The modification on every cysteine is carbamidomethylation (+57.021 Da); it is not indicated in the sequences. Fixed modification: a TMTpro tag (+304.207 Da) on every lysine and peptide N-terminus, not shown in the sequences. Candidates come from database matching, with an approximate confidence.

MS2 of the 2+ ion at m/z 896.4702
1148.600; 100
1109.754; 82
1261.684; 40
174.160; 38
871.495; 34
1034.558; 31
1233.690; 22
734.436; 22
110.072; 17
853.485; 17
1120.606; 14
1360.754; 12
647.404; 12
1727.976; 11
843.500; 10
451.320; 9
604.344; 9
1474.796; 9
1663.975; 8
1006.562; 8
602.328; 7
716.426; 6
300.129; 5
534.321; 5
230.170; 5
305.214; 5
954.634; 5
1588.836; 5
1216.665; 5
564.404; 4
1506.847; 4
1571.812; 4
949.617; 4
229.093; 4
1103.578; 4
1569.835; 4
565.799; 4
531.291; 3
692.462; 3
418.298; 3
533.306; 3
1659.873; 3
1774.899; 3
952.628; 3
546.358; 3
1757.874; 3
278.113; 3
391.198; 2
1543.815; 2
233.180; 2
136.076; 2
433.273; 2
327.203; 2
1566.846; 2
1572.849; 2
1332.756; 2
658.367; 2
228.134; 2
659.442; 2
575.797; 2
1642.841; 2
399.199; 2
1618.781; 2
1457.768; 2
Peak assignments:
* 433.273 = b2
* 534.321 = b3
* 647.404 = b4
* 734.436 = b5
* 871.495 = b6
* 1034.558 = b7
* 1148.600 = b8
* 1261.684 = b9
* 1360.754 = b10
* 1474.796 = b11
* 1588.836 = b12
* 1659.873 = b13
* 300.129 = y3-H2O
* 716.426 = b5-H2O
* 853.485 = b6-H2O
* 565.799 = b8-H2O^2+
* 1457.768 = b11-NH3
* 1571.812 = b12-NH3
* 1642.841 = b13-NH3
* 843.500 = a6
* 1006.562 = a7
* 1120.606 = a8
* 1233.690 = a9
* 1332.756 = a10
* 228.134 = NI internal
* 229.093 = NN internal
* 278.113 = YN internal
* 327.203 = NIV internal
* 391.198 = YNI internal
* 399.199 = VNNA internal
* 110.072 = H immonium
* 136.076 = Y immonium
* 305.214 = whole tag
Candidate: GATLSHYNIVNNAN
Probability: 99%
Calculated mass: 1790.9236 Da | Bond coverage: 12 of 13 | Protein: Medium-chain acyl-CoA ligase ACSF2, mitochondrial (LOC103057323, A0A9F2RDH4) | Protein positions: 223-236 | Taxon: Python bivittatus | Observed mass: 1790.926 Da | Termini: one end was not made by the enzyme

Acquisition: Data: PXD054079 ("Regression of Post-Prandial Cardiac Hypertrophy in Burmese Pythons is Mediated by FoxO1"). The biological source of the sample is Python bivittatus. The study asks how post-prandial cardiac hypertrophy in Burmese pythons regresses during fasting after a meal. Python ventricular tissue from several feeding timepoints (2 pythons per timepoint, 2 preparations per ventricle) was profiled by TMT-based proteomics alongside transcriptomics, and FoxO1 function was tested in cultured cardiomyocytes treated with post-fed python plasma. Experimental condition: material: heart ventricle tissue; mixed: pooled feeding timepoints (TMT multiplex). Digestion enzyme: trypsin. The spectra were recorded on Q Exactive HF-X. The peak lists were processed by MaxQuant, which moves fragments of known charge to their 1+ m/z.